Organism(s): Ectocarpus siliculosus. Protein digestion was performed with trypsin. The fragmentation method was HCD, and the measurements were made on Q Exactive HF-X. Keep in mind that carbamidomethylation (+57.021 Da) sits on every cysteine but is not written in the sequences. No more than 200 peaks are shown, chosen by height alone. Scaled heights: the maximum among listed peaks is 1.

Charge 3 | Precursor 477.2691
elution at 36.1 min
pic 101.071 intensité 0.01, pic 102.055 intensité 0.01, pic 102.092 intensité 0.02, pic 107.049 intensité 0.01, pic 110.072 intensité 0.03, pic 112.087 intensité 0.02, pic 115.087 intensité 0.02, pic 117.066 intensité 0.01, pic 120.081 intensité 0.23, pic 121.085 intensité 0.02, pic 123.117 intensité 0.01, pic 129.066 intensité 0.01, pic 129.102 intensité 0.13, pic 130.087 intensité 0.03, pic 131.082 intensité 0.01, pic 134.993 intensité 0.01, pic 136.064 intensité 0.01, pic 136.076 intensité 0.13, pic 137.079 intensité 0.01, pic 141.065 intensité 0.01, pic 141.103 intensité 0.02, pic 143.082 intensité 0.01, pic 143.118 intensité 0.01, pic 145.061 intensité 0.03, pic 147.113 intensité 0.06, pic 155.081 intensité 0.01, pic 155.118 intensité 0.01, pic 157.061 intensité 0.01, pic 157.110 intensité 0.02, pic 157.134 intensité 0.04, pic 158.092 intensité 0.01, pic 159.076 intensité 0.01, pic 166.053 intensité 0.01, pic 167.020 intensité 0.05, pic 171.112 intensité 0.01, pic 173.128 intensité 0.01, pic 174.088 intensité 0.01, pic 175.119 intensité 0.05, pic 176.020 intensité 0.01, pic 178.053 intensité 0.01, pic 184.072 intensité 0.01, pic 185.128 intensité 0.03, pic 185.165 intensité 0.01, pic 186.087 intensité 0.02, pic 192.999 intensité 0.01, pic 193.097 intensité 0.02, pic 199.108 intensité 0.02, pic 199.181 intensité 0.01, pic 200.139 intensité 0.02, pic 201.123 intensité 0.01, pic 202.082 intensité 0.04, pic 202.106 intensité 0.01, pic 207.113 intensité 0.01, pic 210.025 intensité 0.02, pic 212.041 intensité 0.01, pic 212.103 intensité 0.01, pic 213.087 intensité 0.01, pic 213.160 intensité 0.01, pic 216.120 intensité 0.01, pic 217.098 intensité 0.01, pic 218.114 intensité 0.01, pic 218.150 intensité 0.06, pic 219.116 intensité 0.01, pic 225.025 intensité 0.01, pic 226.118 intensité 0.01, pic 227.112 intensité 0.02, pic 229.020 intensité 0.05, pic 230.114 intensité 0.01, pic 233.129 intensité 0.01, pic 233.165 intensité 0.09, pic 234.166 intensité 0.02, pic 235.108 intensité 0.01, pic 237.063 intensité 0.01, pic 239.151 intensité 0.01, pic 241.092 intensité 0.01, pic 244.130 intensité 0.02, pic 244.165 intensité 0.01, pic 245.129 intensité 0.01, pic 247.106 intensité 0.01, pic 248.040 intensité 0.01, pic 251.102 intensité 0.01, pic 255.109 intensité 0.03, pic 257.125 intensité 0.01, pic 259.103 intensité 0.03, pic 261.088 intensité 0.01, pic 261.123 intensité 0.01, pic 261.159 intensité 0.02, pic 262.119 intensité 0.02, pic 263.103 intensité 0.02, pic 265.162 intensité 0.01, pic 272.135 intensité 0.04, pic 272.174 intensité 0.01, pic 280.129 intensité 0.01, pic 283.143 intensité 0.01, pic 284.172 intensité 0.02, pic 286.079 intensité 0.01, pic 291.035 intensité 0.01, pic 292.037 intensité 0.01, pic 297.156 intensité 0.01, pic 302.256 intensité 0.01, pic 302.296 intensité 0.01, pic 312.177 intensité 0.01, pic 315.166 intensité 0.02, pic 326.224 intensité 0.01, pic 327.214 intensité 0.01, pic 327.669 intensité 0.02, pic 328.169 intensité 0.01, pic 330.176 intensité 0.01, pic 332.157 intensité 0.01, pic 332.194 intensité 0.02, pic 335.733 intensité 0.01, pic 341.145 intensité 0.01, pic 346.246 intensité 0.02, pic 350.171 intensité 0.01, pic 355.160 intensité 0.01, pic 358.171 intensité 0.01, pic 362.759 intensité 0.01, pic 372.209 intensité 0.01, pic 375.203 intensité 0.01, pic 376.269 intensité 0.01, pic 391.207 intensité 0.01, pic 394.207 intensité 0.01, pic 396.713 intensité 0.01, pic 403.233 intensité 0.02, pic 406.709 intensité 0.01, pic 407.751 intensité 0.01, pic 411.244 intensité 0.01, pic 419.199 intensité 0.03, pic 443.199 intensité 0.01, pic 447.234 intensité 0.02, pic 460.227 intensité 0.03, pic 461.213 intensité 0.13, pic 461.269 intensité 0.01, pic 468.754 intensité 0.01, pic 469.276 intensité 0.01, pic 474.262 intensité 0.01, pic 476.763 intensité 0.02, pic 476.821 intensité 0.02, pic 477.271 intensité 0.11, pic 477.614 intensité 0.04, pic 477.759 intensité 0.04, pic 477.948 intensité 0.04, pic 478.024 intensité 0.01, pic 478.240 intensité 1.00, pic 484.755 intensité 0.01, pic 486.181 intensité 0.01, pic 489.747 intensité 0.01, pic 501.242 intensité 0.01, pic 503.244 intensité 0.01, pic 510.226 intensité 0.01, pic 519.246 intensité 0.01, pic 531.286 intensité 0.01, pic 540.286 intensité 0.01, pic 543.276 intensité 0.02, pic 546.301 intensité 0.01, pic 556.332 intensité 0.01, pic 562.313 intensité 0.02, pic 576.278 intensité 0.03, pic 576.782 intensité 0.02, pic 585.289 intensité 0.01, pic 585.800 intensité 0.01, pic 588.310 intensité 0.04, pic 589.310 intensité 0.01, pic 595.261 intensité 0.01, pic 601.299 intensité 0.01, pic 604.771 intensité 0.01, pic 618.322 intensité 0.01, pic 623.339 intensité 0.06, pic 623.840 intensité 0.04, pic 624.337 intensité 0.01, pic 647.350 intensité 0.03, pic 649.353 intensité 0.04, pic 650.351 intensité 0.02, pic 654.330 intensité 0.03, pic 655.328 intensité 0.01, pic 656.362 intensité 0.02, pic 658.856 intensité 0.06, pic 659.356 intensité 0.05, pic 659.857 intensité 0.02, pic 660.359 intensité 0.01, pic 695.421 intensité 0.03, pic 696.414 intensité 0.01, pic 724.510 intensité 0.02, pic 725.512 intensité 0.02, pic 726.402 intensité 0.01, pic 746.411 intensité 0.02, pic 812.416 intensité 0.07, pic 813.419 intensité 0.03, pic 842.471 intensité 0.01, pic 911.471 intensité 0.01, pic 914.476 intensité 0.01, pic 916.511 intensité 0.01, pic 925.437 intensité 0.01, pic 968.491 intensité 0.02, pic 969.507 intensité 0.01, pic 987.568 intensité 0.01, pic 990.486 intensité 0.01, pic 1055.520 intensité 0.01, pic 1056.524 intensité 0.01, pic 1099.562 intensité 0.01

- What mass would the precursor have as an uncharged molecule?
  1428.785 Da. Working: subtract the proton mass 1.00728 from the m/z, then multiply by 3.

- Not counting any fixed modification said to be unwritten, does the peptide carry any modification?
  No, none.

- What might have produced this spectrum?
  LAVRPTGFGGAANAK 0.99

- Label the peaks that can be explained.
  147.11 → y1
218.15 → y2
332.19 → y3
403.23 → y4
474.26 → y5
531.29 → y6
588.31 → y7
623.34 → y13++
658.86 → y14++
185.13 → b2
695.42 → b7
129.10 → y1-H2O
130.09 → y1-NH3
200.14 → y2-H2O
201.12 → y2-NH3
315.17 → y3-NH3
157.13 → a2
477.27 → precursor+++
186.09 → internal-GGA
257.13 → internal-AAN
262.12 → internal-GFG
327.21 → internal-AVR
112.09 → immonium R-NH3
120.08 → immonium F
121.09 → immonium F M+1
589.31 → y7 M+1
623.84 → y13++ M+1
624.34 → y13++ M+2
659.36 → y14++ M+1
659.86 → y14++ M+2
660.36 → y14++ M+3

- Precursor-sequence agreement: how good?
  Using the theoretical m/z of 477.2685, one obtains an error of +1.2 ppm.

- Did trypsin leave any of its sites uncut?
  Count: 0.